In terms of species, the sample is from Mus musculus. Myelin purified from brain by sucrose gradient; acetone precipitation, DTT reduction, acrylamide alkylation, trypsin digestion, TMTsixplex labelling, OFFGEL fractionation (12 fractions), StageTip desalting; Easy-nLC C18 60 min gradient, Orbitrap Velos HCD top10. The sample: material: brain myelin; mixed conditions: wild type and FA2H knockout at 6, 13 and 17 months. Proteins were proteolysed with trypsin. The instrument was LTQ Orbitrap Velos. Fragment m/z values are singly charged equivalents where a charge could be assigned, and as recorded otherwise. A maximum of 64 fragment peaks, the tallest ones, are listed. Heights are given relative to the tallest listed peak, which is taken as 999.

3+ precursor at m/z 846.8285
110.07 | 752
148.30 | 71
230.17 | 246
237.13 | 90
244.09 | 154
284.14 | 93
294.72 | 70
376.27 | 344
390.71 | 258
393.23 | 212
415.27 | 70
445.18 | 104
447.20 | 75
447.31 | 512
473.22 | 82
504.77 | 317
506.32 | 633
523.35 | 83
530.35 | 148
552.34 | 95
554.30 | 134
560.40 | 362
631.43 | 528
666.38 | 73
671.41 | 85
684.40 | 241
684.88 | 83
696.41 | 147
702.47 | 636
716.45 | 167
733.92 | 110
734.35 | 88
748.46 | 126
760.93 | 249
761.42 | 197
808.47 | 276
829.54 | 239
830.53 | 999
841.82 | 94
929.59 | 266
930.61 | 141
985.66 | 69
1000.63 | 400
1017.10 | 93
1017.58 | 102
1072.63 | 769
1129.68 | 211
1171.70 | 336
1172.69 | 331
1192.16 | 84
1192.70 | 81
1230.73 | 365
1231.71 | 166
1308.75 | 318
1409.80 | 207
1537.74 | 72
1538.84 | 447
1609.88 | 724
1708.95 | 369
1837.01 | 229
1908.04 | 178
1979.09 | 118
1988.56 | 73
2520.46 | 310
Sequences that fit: {"[+229.1629]-YIPLIQDVHTEAVQAALAK[+229.1629]": 0.99}
Modified residues: a TMT 6/10/11-plex tag on the N-terminus and a TMT 6/10/11-plex tag on K19; Monoisotopic mass: 2537.4623 Da; Matched intensity: 74%; Bond coverage: 16 of 18; From protein: Disco-interacting protein 2 homolog A (Dip2a, Q8BWT5); Position in protein: 49-67; Species: Mus musculus; Precursor neutral mass: 2537.464 Da; Residues whose order the peaks leave open: P3-L4, Q6-D7
Peak labels: immonium H (110.07), cleaved tag (230.17), int. VH (237.13), int. QD (244.09), y1 (376.27), b1 (393.23), y2 (447.31), b2 (506.32), y3 (560.40), y4 (631.43), int. PLIQDV (666.38), y11²⁺ (684.40), y5 (702.47), b4 (716.45), y12²⁺ (733.92), b11-H2O²⁺ (760.93), b11-NH3²⁺ (761.42), b5 (829.54), y6 (830.53), y7 (929.59), y8 (1000.63), b7 (1072.63), y9 (1129.68), b8 (1171.70), y10 (1230.73), b9 (1308.75), b10 (1409.80), b11 (1538.84), b12 (1609.88), b13 (1708.95), b14 (1837.01), b15 (1908.04), b16 (1979.09)